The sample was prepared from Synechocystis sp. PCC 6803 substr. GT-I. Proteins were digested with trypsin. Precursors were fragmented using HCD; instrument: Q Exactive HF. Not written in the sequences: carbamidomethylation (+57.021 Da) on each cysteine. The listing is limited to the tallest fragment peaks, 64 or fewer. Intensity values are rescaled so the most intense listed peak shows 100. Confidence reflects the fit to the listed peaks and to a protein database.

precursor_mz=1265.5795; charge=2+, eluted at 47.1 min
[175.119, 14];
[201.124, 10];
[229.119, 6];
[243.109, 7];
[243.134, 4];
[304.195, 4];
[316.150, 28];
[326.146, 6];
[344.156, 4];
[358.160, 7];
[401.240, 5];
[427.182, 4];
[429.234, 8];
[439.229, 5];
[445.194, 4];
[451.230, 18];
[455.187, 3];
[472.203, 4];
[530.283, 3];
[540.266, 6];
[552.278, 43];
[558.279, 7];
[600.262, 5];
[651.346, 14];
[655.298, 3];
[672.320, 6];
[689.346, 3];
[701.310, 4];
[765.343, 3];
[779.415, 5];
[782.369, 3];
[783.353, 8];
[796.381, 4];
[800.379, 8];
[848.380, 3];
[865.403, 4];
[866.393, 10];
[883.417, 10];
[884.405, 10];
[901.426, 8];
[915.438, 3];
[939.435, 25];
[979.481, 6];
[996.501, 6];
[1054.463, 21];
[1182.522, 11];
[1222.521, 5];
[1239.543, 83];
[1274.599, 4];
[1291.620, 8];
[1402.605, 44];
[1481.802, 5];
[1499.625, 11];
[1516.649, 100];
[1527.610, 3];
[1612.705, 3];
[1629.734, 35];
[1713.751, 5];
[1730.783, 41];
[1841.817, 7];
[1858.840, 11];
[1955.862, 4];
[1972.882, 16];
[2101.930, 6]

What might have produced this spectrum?
SIDLENQTINYGQDCQVTFER 0.99

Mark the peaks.
1516.649 → y12
1239.543 → y10
1402.605 → y11
552.278 → y4
1730.783 → y14
1629.734 → y13
316.150 → b3
939.435 → y7
1054.463 → y8
451.230 → y3
1972.882 → y16
651.346 → y5
175.119 → y1
1499.625 → y12-NH3
1182.522 → y9
1858.840 → y15
883.417 → b8-H2O
201.124 → b2
884.405 → b8-NH3
800.379 → b7
1291.620 → b11
783.353 → b7-NH3
429.234 → b4
901.426 → b8
1841.817 → y15-NH3
558.279 → b5
243.109 → internal-NQ
358.160 → internal-DLE
540.266 → b5-H2O
996.501 → b9-H2O
229.119 → internal-ID
326.146 → internal-NQT-H2O
2101.930 → y17
672.320 → b6
1222.521 → y10-NH3
1713.751 → y14-NH3
401.240 → a4
1955.862 → y16-NH3
472.203 → internal-DLEN
1274.599 → b11-NH3
243.134 → internal-LE
344.156 → internal-NQT
1612.705 → y13-NH3
782.369 → b7-H2O
530.283 → a5
655.298 → b6-NH3

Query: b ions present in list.
b2, b3, b4, b5, b6, b7, b8 and b11.

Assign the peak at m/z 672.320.
The signal at m/z 672.320 corresponds to b6, namely the first 6 residues (SIDLEN), charge 1+.

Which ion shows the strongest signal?
The peak at m/z 1516.649 comes from y12, that is, the last 12 residues (NYGQDCQVTFER), charge 1+.